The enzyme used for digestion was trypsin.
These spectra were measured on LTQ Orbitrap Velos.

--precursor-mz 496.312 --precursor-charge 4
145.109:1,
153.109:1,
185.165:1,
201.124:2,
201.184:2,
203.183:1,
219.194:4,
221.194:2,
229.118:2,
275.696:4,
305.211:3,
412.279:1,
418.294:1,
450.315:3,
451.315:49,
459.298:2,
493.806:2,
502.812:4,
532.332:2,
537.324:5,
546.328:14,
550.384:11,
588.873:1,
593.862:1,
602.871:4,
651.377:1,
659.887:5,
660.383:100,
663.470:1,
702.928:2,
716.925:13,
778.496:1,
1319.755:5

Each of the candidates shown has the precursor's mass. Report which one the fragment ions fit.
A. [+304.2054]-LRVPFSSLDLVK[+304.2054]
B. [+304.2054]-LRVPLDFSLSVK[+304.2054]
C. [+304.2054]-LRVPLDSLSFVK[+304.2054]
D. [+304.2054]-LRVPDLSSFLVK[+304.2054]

[+304.2054]-LRVPFSSLDLVK[+304.2054], choice A. Matches among the b and y ions: 13 for A, 5 for B, 5 for C and 8 for D.

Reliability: almost certain, 99%
Interpreted peaks: 201.12 = internal SL, 229.12 = internal LD, 275.70 = y2^2, 305.21 = intact tag, 418.29 = b1, 451.32 = y1, 459.30 = b5^2, 493.81 = b6-18^2, 502.81 = b6^2, 537.32 = b7-18^2, 546.33 = b7^2, 550.38 = y2, 593.86 = b8-18^2, 602.87 = b8^2, 651.38 = b9-18^2, 660.38 = b9^2, 663.47 = y3, 716.93 = b10^2, 778.50 = y4, 1319.76 = b9